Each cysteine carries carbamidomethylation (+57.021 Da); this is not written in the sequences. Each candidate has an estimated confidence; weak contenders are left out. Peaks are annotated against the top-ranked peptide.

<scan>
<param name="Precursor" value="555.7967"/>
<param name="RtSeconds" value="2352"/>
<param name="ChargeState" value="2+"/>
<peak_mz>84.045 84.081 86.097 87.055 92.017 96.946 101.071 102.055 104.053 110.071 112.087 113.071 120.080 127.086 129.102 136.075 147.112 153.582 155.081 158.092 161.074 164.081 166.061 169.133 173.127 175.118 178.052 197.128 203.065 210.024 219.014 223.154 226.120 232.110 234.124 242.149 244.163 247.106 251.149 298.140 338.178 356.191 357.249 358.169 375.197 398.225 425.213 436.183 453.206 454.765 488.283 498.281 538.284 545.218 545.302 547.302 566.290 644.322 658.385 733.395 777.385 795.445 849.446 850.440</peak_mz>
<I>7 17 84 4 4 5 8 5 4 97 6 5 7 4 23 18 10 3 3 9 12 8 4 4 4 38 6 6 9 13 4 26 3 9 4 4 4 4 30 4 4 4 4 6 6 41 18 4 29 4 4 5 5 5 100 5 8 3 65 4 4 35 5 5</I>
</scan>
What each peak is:
175.118 → y1 +R
375.197 → y3 +AE
488.283 → y4 +I
545.302 → y5 +G
658.385 → y6 +I
795.445 → y7 +H
398.225 → y7^2
454.765 → y8^2 +I
498.281 → y9^2 +S
203.065 → b2 +N(deam)S
453.206 → b4 +IH
566.290 → b5 +I
158.092 → y1-17
358.169 → y3-17
298.140 → b3-18
436.183 → b4-17
425.213 → a4
223.154 → int IH-28
242.149 → int GIA
251.149 → int IH
338.178 → int SIH
84.045 → imm(E-18)
86.097 → imm(L/I)
102.055 → imm(E)
110.071 → imm(H)
112.087 → imm(R-17)
Leading candidate: N(deam)SIHIGIAER (0.99)
Theoretical neutral mass: 1109.5829 Da; Mass error: -3.7 ppm; Matched intensity: 73%; Backbone bonds with an ion: 8 of 9; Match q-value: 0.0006; Measured neutral mass: 1109.579 Da; Stretches of unproven order: A8-E9

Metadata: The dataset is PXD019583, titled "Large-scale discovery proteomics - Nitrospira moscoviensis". The sample originates from Nitrospira moscoviensis. Sample conditions: run type: fraction series; strain: M-1; genome: NZ_CP011801.1; material: cells; medium: NOB mineral salts medium with nitrite; setting: membrane bioreactor, steady state; extract: soluble protein fraction, high pH reversed-phase fractionated; fraction: high pH fraction 3. enzyme=trypsin. Spectra from Q Exactive.